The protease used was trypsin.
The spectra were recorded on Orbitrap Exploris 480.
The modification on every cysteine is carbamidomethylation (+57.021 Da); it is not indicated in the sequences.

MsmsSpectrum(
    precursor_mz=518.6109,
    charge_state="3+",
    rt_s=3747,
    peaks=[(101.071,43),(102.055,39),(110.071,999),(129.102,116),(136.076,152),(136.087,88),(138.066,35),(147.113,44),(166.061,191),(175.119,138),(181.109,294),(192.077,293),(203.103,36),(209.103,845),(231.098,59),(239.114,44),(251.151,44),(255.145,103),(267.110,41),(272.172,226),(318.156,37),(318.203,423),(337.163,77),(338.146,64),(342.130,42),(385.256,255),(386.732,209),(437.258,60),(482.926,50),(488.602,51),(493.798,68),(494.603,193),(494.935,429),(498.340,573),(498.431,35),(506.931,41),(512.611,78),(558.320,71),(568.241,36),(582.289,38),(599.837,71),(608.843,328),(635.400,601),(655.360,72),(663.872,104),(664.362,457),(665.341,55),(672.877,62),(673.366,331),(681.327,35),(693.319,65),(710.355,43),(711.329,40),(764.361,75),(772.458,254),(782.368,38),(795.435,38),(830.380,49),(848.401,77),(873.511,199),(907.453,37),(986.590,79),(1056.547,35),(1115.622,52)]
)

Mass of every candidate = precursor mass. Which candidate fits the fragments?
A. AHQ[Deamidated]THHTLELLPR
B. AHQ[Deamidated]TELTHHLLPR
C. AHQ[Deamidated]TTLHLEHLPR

B fits best. b and y ions with a match: 10 for A, 21 for B and 9 for C.

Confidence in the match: firm, 99%
Assignments: imm E = 102.055 | imm H = 110.071 | y1 = 175.119 | a2 = 181.109 | internal-Q[Deamidated]T-CO = 203.103 | b2 = 209.103 | internal-Q[Deamidated]T = 231.098 | internal-TH = 239.114 | internal-HL = 251.151 | y2-NH3 = 255.145 | internal-HQ[Deamidated] = 267.110 | y2 = 272.172 | y5 2+ = 318.203 | b3 = 338.146 | y3 = 385.256 | y6 2+ = 386.732 | y7 2+ = 437.258 | y8 2+ = 493.798 | y12 3+ = 494.935 | y4 = 498.340 | precursor-H2O 3+ = 512.611 | y9 2+ = 558.320 | b5 = 568.241 | y10-H2O 2+ = 599.837 | y10 2+ = 608.843 | y5 = 635.400 | y11-H2O 2+ = 664.362 | y11 2+ = 673.366 | b6 = 681.327 | b7-H2O = 764.361 | y6 = 772.458 | b7 = 782.368 | y7 = 873.511 | y8 = 986.590 | y9 = 1115.622